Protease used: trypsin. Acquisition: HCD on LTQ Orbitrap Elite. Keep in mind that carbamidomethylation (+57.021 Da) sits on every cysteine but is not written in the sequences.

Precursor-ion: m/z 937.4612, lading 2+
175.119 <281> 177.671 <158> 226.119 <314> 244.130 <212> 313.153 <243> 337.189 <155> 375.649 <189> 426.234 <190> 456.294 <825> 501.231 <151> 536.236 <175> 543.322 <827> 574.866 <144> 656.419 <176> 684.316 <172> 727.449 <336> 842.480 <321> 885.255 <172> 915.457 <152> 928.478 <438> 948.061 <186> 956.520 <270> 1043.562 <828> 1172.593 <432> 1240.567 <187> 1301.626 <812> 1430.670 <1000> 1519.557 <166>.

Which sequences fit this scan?
ATASLEEESNDALSPAIR
Estimated probability: 99%

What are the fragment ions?
m/z 1430.670: y13
m/z 1043.562: y10
m/z 543.322: y5
m/z 456.294: y4
m/z 1301.626: y12
m/z 1172.593: y11
m/z 727.449: y7
m/z 842.480: y8
m/z 226.119: b3-H2O
m/z 175.119: y1
m/z 956.520: y9
m/z 313.153: b4-H2O
m/z 244.130: b3
m/z 426.234: b5-H2O
m/z 656.419: y6
m/z 684.316: b7-H2O

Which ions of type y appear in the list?
y1, y4, y5, y6, y7, y8, y9, y10, y11, y12 and y13.

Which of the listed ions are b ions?
b3.

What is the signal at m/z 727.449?
The signal at m/z 727.449 is annotated y7: the last 7 residues (ALSPAIR), charge 1+.

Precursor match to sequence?
Error in ppm: +0.7 (calculated m/z 937.4605).